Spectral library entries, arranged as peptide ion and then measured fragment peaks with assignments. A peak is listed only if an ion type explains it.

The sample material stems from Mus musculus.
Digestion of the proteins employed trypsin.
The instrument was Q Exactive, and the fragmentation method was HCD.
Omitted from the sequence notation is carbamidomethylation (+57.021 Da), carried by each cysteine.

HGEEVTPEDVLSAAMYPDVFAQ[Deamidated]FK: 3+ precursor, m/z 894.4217
213.086 (10)[int. PD] 227.101 (5)[int. PE] 230.113 (8)[int. SAA] 294.180 (13)[y2] 312.154 (17)[int. PDV] 342.128 (61)[int. PED]
348.153 (5)[int. FAQ[Deamidated]] 405.212 (8)[y3-H2O] 423.227 (4)[y3] 441.196 (11)[int. PEDV] 443.176 (7)[int. TPED] 453.171 (6)[b4]
459.221 (8)[int. PDVF] 476.249 (5)[y4-H2O] 476.743 (8)[y8++] 494.260 (12)[y4] 497.708 (26)[b9++] 530.259 (7)[int. PDVFA]
547.241 (47)[b10++] 552.240 (27)[b5] 603.783 (15)[b11++] 625.293 (5)[a6] 635.276 (24)[b6-H2O] 638.294 (31)[b12-H2O++]
641.326 (20)[y5] 647.300 (13)[b12++] 653.286 (100)[b6] 659.302 (14)[int. PDVFAQ[Deamidated]] 673.813 (19)[b13-H2O++] 718.340 (5)[b14++]
740.398 (17)[y6] 855.428 (7)[y7] 879.380 (12)[b8] 952.477 (95)[y8] 994.407 (98)[b9] 1065.482 (5)[a10]
1075.463 (8)[b10-H2O] 1093.476 (76)[b10] 1115.540 (50)[y9] 1206.560 (12)[b11] 1246.580 (35)[y10] 1275.580 (12)[b12-H2O]
1317.617 (25)[y11] 1364.628 (4)[b13] 1388.655 (10)[y12] 1435.667 (13)[b14] 1475.684 (14)[y13] 1566.702 (7)[b15]
Posterior probability: 98%

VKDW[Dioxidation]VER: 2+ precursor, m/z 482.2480
72.081 (100)[immonium V] 84.045 (18)[immonium E-H2O] 84.081 (66)[immonium K-NH3] 102.055 (13)[immonium E] 112.087 (10)[immonium R-NH3] 158.092 (8)[y1-NH3]
175.119 (52)[y1] 211.144 (7)[b2-NH3] 228.171 (6)[b2] 304.160 (9)[y2] 403.230 (16)[y3] 424.195 (9)[y6-NH3++]
432.713 (23)[y6++] 604.270 (6)[y4-NH3] 621.295 (15)[y4] 736.323 (46)[y5] 864.412 (6)[y6]
Posterior probability: 90%

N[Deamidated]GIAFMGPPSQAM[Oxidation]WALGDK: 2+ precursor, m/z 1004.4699
147.112 (24)[y1] 242.149 (23)[int. GIA] 258.144 (31)[a3] 286.139 (61)[b3] 319.161 (43)[y3] 329.180 (14)[a4]
357.177 (53)[b4] 432.244 (34)[y4] 476.251 (29)[a5] 503.282 (24)[y5] 504.245 (27)[b5] 626.819 (13)[y12-CH4SO++]
658.815 (48)[y12++] 689.362 (14)[y6] 836.390 (21)[y7] 843.438 (12)[y8-CH4SO] 907.433 (32)[y8] 1122.517 (13)[y10]
1155.578 (14)[y11-CH4SO] 1156.587 (14)[y11-CH4SO isotope] 1219.570 (32)[y11] 1252.628 (78)[y12-CH4SO] 1309.648 (79)[y13-CH4SO] 1316.624 (100)[y12]
1373.647 (84)[y13] 1504.686 (35)[y14]
Posterior probability: 98%

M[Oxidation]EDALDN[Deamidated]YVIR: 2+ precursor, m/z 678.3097
102.055 (11)[immonium E] 136.075 (24)[immonium Y] 157.133 (7)[int. AL-CO] 158.092 (4)[y1-NH3] 175.118 (46)[y1] 185.127 (4)[int. AL]
201.122 (13)[int. LD-CO] 213.086 (12)[b2-CH4SO] 229.117 (4)[int. LD] 249.089 (31)[a2] 259.073 (22)[b2-H2O] 277.084 (33)[b2]
288.200 (15)[y2] 328.111 (15)[b3-CH4SO] 374.100 (4)[b3-H2O] 387.269 (14)[y3] 392.110 (43)[b3] 399.147 (8)[b4-CH4SO]
463.147 (23)[b4] 550.332 (100)[y4] 665.359 (71)[y5] 763.364 (4)[y6-NH3] 780.385 (70)[y6] 893.471 (41)[y7]
964.507 (38)[y8] 1079.535 (37)[y9]
Posterior probability: 99%